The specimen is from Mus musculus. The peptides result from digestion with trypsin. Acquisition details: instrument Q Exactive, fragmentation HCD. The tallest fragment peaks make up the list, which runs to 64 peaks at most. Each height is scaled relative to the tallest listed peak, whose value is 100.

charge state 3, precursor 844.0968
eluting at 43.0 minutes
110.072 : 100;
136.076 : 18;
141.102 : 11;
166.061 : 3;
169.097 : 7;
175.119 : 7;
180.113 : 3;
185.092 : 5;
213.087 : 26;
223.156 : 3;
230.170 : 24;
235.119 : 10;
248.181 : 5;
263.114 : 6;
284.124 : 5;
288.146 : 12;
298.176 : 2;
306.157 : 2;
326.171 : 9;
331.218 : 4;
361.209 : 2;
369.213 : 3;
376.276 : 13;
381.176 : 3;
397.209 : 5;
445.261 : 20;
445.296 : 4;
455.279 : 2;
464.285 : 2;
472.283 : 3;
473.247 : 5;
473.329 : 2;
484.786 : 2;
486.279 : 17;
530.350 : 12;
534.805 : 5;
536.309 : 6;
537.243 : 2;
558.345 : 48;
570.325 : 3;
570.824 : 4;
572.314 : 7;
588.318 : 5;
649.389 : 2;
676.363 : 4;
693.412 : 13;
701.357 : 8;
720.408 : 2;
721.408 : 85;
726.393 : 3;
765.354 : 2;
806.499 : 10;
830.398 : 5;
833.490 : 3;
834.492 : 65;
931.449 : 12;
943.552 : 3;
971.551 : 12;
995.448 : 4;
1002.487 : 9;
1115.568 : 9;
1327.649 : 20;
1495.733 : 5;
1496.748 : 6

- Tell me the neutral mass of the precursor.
  Using (m/z − 1.00728) × 3, the mass is 2529.269 Da.

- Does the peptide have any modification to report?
  Yes, this peptide carries a TMT 6/10/11-plex tag on the N-terminus and oxidation on M19.

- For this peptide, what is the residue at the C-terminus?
  R (arginine).

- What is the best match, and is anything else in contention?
  - [TMT6plex]-TNLYIHPAPDLATEEVSQM[Oxidation]R, very strong, 99%

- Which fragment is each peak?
  Imm-H at 110.072; Imm-Y at 136.076; int. PA-28 at 141.102; int. PA at 169.097; y1 at 175.119; int. PD-28 at 185.092; int. PD at 213.087; whole tag at 230.170; int. HP at 235.119; int. APD at 284.124; int. HPA at 306.157; int. PDL at 326.171; b1 at 331.218; int. PAPD at 381.176; int. APDL at 397.209; b2 at 445.261; y4-64 at 473.247; b6^2 at 486.279; a3 at 530.350; b7^2 at 534.805; y4 at 537.243; b3 at 558.345; b8^2 at 570.325; b8^2 iso1 at 570.824; y5-64 at 572.314; b10^2 at 676.363; a4 at 693.412; y6-64 at 701.357; b4 at 721.408; y6 at 765.354; a5 at 806.499; y7-64 at 830.398; b5 at 834.492; y8-64 at 931.449; a6 at 943.552; b6 at 971.551; y8 at 995.448; y9-64 at 1002.487; y10-64 at 1115.568; y12-64 at 1327.649; y14-64 at 1495.733; y14-64 iso1 at 1496.748